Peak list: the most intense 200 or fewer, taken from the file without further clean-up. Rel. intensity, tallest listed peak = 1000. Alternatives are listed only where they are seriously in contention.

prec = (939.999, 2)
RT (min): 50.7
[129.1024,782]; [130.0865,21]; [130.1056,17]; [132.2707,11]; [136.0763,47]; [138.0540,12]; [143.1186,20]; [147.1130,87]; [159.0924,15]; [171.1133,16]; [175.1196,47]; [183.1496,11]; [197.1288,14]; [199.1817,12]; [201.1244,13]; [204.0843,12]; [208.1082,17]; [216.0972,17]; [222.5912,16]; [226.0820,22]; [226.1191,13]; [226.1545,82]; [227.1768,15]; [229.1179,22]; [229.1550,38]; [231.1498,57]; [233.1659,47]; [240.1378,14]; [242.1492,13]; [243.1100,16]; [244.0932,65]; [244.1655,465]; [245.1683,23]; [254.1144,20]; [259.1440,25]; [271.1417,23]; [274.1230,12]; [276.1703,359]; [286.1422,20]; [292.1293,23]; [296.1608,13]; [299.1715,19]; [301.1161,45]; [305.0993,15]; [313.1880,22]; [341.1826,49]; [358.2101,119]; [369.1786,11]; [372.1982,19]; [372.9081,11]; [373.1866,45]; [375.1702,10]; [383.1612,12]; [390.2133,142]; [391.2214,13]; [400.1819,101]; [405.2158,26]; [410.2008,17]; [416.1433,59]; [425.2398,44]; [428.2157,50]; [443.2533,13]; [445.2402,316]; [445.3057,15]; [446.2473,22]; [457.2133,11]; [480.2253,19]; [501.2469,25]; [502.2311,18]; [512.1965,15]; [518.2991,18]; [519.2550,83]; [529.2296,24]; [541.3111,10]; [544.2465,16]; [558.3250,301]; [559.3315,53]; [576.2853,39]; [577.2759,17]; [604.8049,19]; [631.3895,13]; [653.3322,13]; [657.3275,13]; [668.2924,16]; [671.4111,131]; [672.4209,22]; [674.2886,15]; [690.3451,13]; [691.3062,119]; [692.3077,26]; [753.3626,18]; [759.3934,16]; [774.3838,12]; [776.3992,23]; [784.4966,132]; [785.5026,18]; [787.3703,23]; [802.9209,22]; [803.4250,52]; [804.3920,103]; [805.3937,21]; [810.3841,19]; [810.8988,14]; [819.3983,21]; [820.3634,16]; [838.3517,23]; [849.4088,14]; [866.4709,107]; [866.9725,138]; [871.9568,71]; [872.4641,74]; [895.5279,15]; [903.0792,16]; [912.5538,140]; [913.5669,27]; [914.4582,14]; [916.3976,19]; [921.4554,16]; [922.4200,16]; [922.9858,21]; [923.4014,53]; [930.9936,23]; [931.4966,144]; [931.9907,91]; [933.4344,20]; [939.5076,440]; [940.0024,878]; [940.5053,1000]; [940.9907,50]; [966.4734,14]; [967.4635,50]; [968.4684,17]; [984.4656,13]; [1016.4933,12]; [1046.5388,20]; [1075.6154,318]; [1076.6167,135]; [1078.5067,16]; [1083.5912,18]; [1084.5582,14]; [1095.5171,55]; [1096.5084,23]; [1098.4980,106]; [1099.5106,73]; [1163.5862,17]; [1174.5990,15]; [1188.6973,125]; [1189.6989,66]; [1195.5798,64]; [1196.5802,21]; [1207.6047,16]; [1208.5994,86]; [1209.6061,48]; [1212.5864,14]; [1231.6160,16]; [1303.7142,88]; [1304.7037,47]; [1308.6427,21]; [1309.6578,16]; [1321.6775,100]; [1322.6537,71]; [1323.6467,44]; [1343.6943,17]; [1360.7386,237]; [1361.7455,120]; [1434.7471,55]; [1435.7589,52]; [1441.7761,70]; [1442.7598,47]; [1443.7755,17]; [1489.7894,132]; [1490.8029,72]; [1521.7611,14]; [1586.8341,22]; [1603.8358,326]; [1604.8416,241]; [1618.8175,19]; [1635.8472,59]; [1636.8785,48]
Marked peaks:
* 147.1130 = y1
* 244.1655 = y2
* 358.2101 = y3
* 445.2402 = y4
* 558.3250 = y5
* 671.4111 = y6
* 784.4966 = y7
* 912.5538 = y8
* 1075.6154 = y9
* 1188.6973 = y10
* 1303.7142 = y11
* 1360.7386 = y12
* 1489.7894 = y13
* 1603.8358 = y14
* 866.4709 = y15^2+
* 276.1703 = b2
* 390.2133 = b3
* 519.2550 = b4
* 576.2853 = b5
* 691.3062 = b6
* 804.3920 = b7
* 967.4635 = b8
* 1095.5171 = b9
* 1208.5994 = b10
* 604.8049 = b10^2+
* 1321.6775 = b11
* 1434.7471 = b12
* 1635.8472 = b14
* 129.1024 = y1-H2O
* 130.0865 = y1-NH3
* 226.1545 = y2-H2O
* 341.1826 = y3-NH3
* 428.2157 = y4-NH3
* 895.5279 = y8-NH3
* 1586.8341 = y14-NH3
* 259.1440 = b2-NH3
* 372.1982 = b3-H2O
* 373.1866 = b3-NH3
* 501.2469 = b4-H2O
* 502.2311 = b4-NH3
* 674.2886 = b6-NH3
* 787.3703 = b7-NH3
* 1618.8175 = b14-NH3
* 776.3992 = a7
* 930.9936 = p-H2O^2+
* 931.4966 = p-NH3^2+
* 940.0024 = p^2+
* 199.1817 = int LI-CO
* 201.1244 = int IS
* 216.0972 = int NE-CO
* 226.0820 = int NE-H2O
* 227.1768 = int LI
* 229.1179 = int DI
* 242.1492 = int QL
* 244.0932 = int NE
* 286.1422 = int GDI
* 292.1293 = int YQ
* 301.1161 = int NEG
* 405.2158 = int IYQ
* 416.1433 = int NEGD
* 518.2991 = int IYQL
* 136.0763 = Y immonium
* 130.1056 = y1-H2O isotope
* 245.1683 = y2 isotope
* 446.2473 = y4 isotope
* 559.3315 = y5 isotope
* 692.3077 = b6 isotope
* 785.5026 = y7 isotope
* 805.3937 = b7 isotope
* 866.9725 = y15^2+ isotope
* 931.9907 = p-NH3^2+ isotope
* 940.5053 = p^2+ isotope
* 968.4684 = b8 isotope
* 1076.6167 = y9 isotope
* 1189.6989 = y10 isotope
* 1209.6061 = b10 isotope
* 1361.7455 = y12 isotope
* 1435.7589 = b12 isotope
* 1490.8029 = y13 isotope
* 1604.8416 = y14 isotope
Putative peptide: FKNEGDIYQLIISNPK (confidence 99%)
Modified residues: none | Explained intensity: 76% | Measured neutral mass: 1877.983 Da | Order taken from the database: none

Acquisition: The analysed material came from Psylliodes chrysocephalus. Recorded for this sample: material: whole body, adult females (pool of 4). The digest was prepared with trypsin. Instrument and fragmentation method: Q Exactive, HCD.